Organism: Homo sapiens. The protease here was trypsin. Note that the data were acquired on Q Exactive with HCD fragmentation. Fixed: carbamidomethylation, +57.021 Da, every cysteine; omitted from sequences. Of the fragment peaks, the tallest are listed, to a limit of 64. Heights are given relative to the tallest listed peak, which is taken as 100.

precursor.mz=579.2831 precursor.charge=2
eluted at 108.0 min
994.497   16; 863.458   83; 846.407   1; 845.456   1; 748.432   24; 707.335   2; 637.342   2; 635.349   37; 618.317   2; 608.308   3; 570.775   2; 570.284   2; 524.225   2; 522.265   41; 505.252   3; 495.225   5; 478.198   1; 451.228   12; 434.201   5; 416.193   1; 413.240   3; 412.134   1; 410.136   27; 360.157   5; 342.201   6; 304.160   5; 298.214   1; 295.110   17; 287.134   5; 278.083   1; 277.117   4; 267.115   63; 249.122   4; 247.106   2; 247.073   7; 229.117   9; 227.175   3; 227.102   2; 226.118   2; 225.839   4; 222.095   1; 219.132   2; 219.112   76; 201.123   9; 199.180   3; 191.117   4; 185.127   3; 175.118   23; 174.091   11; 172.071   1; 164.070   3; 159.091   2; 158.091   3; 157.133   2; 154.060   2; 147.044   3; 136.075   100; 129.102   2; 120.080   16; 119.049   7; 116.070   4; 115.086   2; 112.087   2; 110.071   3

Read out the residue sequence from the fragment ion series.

Neutral mass 1156.552 Da (precursor m/z 579.2831, 2+).

Start at 19.018 (water plus a proton) and follow the y series from the C-terminus:
y1 175.118: +156.100 = R
y2 304.160: +129.042 = E
y3 451.228: +147.068 = F
y4 522.265: +71.037 = A
y5 635.349: +113.084 = L/I
y6 748.432: +113.083 = L/I
y7 863.458: +115.026 = D
y8 994.497: +131.039 = M
Taking the last y ion from MH+ leaves 163.06 = Y

Beginning at a proton (1.007), read the b ions from the N-terminus:
b2 295.110: +294.103 = perhaps F + M(+15.99), or M + Y (order unknown)
b3 410.136: +115.026 = D
b ion 707.335: +297.199 = a gap, not read here
Final b -> MH+ less water: 432.21 = a gap, not read here

The matched peptide is YMDLLAFER, calculated mass 1156.559 Da. The steps do not tell L from I, so the letters chosen there are not shown by the ladders.

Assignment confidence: firm
What each peak is:
- y1 +R, 175.118
- y2 +E, 304.160
- y3 +F, 451.228
- y4 +A, 522.265
- y5 +L, 635.349
- y6 +L, 748.432
- y7 +D, 863.458
- y8 +M, 994.497
- b2 +YM, 295.110
- b3 +D, 410.136
- b6 +LLA, 707.335
- y1-17, 158.091
- y2-17, 287.134
- y3-17, 434.201
- y5-17, 618.317
- y7-18, 845.456
- a2, 267.115
- p-18^2, 570.284
- p-17^2, 570.775
- internal LA-28, 157.133
- internal LA, 185.127
- internal AF-28, 191.117
- internal LL-28, 199.180
- internal DL-28, 201.123
- internal AF, 219.112
- internal LL, 227.175
- internal DL, 229.117
- internal MD, 247.073
- internal FE-28, 249.122
- internal FE, 277.117
- internal LLA, 298.214
- internal DLL, 342.201
- internal MDL, 360.157
- internal DLLA, 413.240
- imm R-17, 112.087
- imm F, 120.080
- imm Y, 136.075